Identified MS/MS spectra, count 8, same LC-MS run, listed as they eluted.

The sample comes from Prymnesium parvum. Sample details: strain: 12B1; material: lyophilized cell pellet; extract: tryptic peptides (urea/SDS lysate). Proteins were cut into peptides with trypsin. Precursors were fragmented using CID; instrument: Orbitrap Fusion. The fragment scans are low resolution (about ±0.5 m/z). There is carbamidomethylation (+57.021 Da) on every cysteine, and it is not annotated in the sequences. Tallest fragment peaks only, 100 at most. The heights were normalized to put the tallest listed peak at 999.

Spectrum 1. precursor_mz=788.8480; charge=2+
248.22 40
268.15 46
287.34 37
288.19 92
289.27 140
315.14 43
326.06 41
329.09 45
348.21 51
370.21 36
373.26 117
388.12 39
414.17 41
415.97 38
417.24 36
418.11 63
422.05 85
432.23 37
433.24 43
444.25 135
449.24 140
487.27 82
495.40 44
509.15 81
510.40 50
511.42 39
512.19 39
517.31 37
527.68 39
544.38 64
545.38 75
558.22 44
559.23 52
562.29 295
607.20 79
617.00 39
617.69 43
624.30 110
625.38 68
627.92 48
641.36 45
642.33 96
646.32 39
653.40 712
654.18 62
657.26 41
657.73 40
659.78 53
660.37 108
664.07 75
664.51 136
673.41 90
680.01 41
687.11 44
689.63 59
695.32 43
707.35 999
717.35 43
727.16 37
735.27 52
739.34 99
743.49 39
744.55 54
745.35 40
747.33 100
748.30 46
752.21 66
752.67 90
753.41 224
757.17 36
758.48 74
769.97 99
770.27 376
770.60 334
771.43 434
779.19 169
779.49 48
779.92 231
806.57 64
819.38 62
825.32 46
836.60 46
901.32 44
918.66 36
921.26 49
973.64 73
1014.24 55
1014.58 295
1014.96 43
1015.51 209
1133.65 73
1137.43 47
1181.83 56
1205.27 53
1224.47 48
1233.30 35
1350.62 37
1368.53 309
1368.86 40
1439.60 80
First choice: HAGSSSEDAAGYAPTR - near certain
Elemental formula: C64H97N21O26
Bond coverage: 10 of 15
Neutral mass: 1575.681 Da
Residues the ladder does not order: G3-S4, S6-D8, P14-R16
Assignments: 248.22 -> b3-18, 373.26 -> y3, 422.05 -> b5-18 or b9^2+, 444.25 -> y4, 509.15 -> b6-18, 607.20 -> y5, 646.32 -> y6-18, 664.51 -> y6, 717.35 -> y7-18, 735.27 -> y7, 753.41 -> b8-18, 771.43 -> b8, 779.92 -> prec-18^2+, 806.57 -> y8, 1133.65 -> b12, 1137.43 -> y11, 1224.47 -> y12, 1350.62 -> y14-18, 1368.53 -> y14, 1439.60 -> y15

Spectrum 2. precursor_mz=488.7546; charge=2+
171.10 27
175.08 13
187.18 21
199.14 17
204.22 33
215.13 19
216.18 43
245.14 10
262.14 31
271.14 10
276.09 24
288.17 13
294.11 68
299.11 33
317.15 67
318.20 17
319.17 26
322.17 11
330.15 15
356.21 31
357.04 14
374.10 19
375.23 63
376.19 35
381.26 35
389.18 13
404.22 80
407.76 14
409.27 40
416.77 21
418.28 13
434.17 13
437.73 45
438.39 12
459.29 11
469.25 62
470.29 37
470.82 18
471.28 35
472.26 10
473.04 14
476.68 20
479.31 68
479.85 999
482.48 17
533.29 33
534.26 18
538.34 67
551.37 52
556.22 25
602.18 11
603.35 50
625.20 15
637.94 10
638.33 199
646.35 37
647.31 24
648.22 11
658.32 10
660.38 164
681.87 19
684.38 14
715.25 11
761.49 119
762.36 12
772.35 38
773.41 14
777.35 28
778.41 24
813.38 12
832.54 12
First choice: SGATGIDLSR - near certain
Elemental formula: C39H69N13O16
Bond coverage: 6 of 9
Neutral mass: 975.495 Da
Residues the ladder does not order: S1-G2, I6-D7, S9-R10
Assignments: 216.18 -> b3, 262.14 -> y2, 299.11 -> b4-18, 317.15 -> b4, 356.21 -> b5-18, 375.23 -> y3, 381.26 -> y7^2+, 416.77 -> y8^2+, 469.25 -> b6-18, 479.85 -> prec-18^2+, 603.35 -> y5, 660.38 -> y6, 761.49 -> y7, 762.36 -> y7 isotope

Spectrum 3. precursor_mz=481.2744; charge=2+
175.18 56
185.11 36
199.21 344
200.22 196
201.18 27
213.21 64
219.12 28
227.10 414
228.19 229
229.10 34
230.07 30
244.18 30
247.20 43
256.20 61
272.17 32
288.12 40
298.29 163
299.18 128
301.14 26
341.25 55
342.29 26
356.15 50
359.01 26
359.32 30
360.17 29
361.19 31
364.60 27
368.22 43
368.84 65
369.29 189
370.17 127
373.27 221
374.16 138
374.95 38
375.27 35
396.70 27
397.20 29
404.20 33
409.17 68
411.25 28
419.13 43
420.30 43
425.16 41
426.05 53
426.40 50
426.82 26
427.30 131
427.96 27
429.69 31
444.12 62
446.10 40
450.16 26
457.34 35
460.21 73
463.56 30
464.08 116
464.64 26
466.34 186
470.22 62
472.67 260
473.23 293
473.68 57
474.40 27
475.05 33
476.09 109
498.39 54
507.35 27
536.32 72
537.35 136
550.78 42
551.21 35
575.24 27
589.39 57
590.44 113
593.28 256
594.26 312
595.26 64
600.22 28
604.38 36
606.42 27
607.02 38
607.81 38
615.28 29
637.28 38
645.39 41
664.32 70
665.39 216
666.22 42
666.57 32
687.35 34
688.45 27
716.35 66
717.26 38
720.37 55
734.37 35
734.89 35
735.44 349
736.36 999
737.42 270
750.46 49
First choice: LLAAGYPTR - near certain
Elemental formula: C44H72N12O12
Bond coverage: 6 of 8
Neutral mass: 960.534 Da
Residues the ladder does not order: P7-T8
Assignments: 175.18 -> y1, 199.21 -> a2, 227.10 -> b2, 298.29 -> b3, 369.29 -> b4, 373.27 -> y3, 426.40 -> b5, 536.32 -> y4, 589.39 -> b6, 593.28 -> y5, 735.44 -> y7

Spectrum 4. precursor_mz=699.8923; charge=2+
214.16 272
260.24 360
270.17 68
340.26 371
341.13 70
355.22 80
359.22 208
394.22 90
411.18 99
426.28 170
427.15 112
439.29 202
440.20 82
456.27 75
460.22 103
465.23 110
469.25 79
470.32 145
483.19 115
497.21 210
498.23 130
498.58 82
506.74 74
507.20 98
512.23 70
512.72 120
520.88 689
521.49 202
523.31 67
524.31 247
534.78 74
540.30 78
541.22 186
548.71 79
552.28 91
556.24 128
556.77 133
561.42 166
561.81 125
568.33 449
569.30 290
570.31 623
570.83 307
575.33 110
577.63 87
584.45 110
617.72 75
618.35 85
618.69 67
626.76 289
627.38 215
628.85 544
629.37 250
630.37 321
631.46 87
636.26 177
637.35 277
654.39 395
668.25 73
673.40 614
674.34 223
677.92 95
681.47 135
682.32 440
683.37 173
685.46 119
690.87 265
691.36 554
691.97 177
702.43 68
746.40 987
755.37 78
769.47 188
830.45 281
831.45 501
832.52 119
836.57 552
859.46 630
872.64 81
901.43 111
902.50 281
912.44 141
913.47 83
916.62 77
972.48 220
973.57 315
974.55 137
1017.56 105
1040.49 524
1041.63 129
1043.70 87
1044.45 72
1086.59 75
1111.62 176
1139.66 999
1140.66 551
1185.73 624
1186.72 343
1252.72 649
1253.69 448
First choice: GRPATFAPNQVIK - near certain
Elemental formula: C63H103N19O17
Bond coverage: 8 of 12
Neutral mass: 1397.770 Da
Residues the ladder does not order: G1-R2, P3-A4, A7-N9
Assignments: 214.16 -> b2, 260.24 -> y2, 359.22 -> y3, 465.23 -> b5-18, 469.25 -> y4-18, 470.32 -> y4-17, 483.19 -> b5, 520.88 -> b10^2+, 570.31 -> b11^2+, 630.37 -> b6, 631.46 -> b6 isotope, 681.47 -> y6-17, 690.87 -> prec-18^2+, 769.47 -> y7, 912.44 -> b9, 913.47 -> b9 isotope, 916.62 -> y8, 1017.56 -> y9, 1040.49 -> b10, 1041.63 -> b10 isotope, 1111.62 -> a11, 1139.66 -> b11, 1140.66 -> b11 isotope, 1185.73 -> y11, 1186.72 -> y11 isotope, 1252.72 -> b12, 1253.69 -> b12 isotope

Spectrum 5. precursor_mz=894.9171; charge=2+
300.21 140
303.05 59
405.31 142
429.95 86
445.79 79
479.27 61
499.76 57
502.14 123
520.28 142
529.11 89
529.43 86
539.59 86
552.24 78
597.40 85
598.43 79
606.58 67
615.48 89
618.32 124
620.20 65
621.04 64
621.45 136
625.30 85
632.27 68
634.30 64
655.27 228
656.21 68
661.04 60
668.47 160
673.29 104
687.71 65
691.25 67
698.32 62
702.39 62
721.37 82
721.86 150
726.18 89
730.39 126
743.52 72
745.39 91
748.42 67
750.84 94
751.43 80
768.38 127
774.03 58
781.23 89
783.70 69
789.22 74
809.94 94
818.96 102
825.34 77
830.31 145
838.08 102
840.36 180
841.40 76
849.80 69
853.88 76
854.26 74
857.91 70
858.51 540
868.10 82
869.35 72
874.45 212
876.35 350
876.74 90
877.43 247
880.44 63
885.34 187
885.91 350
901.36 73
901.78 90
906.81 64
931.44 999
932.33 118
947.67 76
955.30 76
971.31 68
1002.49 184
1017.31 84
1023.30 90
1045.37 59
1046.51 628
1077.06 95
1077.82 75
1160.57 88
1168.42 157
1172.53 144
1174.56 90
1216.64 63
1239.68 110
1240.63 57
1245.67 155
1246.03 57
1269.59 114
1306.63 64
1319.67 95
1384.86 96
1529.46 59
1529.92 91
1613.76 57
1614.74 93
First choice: LWEDAKDGPGVTDTER - near certain
Elemental formula: C76H117N21O29
Bond coverage: 10 of 15
Neutral mass: 1787.820 Da
Residues the ladder does not order: L1-W2, E3-D4, P9-V11, T14-E15
Assignments: 300.21 -> b2, 405.31 -> y3, 520.28 -> y4, 597.40 -> b5-18, 621.45 -> y5, 702.39 -> y6-18, 745.39 -> y14^2+, 840.36 -> b7-18, 858.51 -> b7, 874.45 -> y8, 885.91 -> prec-18^2+, 931.44 -> y9, 932.33 -> y9 isotope, 1046.51 -> y10, 1174.56 -> y11, 1245.67 -> y12, 1269.59 -> b12, 1614.74 -> b15

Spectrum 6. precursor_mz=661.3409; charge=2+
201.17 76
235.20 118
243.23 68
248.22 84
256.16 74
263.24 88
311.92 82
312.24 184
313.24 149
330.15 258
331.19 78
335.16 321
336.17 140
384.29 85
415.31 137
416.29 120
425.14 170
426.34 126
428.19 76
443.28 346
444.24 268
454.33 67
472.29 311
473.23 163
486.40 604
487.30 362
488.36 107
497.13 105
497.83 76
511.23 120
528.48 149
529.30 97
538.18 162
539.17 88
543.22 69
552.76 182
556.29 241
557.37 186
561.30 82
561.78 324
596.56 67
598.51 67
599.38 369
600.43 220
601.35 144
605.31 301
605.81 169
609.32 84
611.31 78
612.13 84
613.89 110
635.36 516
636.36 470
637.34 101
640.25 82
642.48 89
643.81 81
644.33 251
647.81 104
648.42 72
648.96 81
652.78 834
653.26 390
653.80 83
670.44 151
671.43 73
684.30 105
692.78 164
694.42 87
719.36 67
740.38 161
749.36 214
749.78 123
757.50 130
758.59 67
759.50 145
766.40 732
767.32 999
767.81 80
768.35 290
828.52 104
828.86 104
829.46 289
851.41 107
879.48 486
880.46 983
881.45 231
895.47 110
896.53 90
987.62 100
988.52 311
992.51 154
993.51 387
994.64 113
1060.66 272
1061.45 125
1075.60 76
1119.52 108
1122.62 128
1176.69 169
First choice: LSELLMYHSTK - near certain
Elemental formula: C59H96N14O18S
Bond coverage: 8 of 10
Neutral mass: 1320.667 Da
Residues the ladder does not order: L1-S2, T10-K11
Assignments: 201.17 -> b2, 248.22 -> y2, 312.24 -> b3-18, 330.15 -> b3, 335.16 -> y3, 415.31 -> a4, 443.28 -> b4, 454.33 -> y4-18, 472.29 -> y4, 556.29 -> b5, 561.78 -> y9^2+, 635.36 -> y5, 652.78 -> prec-18^2+, 749.36 -> y6-17, 766.40 -> y6, 879.48 -> y7, 987.62 -> b8, 992.51 -> y8

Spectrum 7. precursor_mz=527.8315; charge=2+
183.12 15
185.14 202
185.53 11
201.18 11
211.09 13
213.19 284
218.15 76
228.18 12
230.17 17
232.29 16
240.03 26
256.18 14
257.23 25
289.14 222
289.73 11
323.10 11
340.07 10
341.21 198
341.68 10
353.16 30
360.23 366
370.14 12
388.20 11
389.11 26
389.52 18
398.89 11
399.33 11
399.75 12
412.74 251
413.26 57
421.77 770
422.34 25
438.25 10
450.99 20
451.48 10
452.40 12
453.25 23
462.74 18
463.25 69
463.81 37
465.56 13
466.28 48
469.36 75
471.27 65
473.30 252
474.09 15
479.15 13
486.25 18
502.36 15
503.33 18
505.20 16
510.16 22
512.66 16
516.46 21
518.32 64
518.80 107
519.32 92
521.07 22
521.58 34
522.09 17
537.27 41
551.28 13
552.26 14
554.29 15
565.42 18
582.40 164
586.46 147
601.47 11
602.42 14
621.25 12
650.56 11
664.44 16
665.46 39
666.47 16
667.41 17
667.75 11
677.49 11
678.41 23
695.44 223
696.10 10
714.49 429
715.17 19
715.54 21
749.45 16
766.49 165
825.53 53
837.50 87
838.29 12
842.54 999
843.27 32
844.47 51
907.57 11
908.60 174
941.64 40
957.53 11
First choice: IVQQLLAAAK - near certain
Elemental formula: C48H87N13O13
Bond coverage: 9 of 9
Neutral mass: 1053.648 Da
Residues the ladder does not order: none
Assignments: 185.14 -> a2, 213.19 -> b2, 218.15 -> y2, 289.14 -> y3, 341.21 -> b3, 360.23 -> y4, 421.77 -> y8^2+, 469.36 -> b4, 471.27 -> y9^2+, 473.30 -> y5, 518.80 -> prec-18^2+, 582.40 -> b5, 586.46 -> y6, 678.41 -> b6-17, 695.44 -> b6, 714.49 -> y7, 766.49 -> b7, 825.53 -> y8-17, 837.50 -> b8, 842.54 -> y8, 908.60 -> b9, 941.64 -> y9

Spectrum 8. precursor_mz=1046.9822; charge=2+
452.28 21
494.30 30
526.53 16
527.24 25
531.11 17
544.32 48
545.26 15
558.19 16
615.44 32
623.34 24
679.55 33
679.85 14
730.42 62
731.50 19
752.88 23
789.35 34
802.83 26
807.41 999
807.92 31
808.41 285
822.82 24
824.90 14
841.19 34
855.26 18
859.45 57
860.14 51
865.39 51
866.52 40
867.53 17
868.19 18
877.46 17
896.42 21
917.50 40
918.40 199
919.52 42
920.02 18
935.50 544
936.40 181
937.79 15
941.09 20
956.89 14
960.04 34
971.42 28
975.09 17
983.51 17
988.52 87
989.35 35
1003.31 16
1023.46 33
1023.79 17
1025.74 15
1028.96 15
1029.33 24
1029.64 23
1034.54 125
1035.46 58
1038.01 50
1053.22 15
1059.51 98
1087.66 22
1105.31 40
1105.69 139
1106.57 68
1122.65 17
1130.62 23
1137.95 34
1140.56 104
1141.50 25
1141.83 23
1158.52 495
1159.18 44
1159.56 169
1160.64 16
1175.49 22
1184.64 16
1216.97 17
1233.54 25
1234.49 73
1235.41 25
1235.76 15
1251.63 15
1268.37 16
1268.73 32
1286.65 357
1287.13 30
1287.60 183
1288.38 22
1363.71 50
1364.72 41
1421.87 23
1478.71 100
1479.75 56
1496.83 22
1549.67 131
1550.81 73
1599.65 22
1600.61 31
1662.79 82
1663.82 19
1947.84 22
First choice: SSQQLADEEAVQPSEEFAK - near certain
Elemental formula: C88H137N23O36
Bond coverage: 12 of 18
Neutral mass: 2091.950 Da
Residues the ladder does not order: P13-S14, E16-K19
Assignments: 494.30 -> y4, 527.24 -> b5-17, 544.32 -> b5, 545.26 -> b5 isotope, 615.44 -> b6, 623.34 -> y5, 730.42 -> b7, 731.50 -> b7 isotope, 789.35 -> y7-18, 807.41 -> y7, 859.45 -> b8, 917.50 -> y8-18, 918.40 -> y8-17, 919.52 -> y8-17 isotope, 935.50 -> y8, 936.40 -> y8 isotope, 960.04 -> y17^2+, 971.42 -> b9-17, 988.52 -> b9, 989.35 -> b9 isotope, 1034.54 -> y9, 1035.46 -> y9 isotope, 1038.01 -> prec-18^2+, 1059.51 -> b10, 1087.66 -> y10-18, 1105.69 -> y10, 1106.57 -> y10 isotope, 1130.62 -> a11, 1140.56 -> b11-18, 1158.52 -> b11, 1268.73 -> b12-18, 1286.65 -> b12, 1363.71 -> y12, 1364.72 -> y12 isotope, 1478.71 -> y13, 1479.75 -> y13 isotope, 1549.67 -> y14, 1550.81 -> y14 isotope, 1599.65 -> b15, 1662.79 -> y15, 1663.82 -> y15 isotope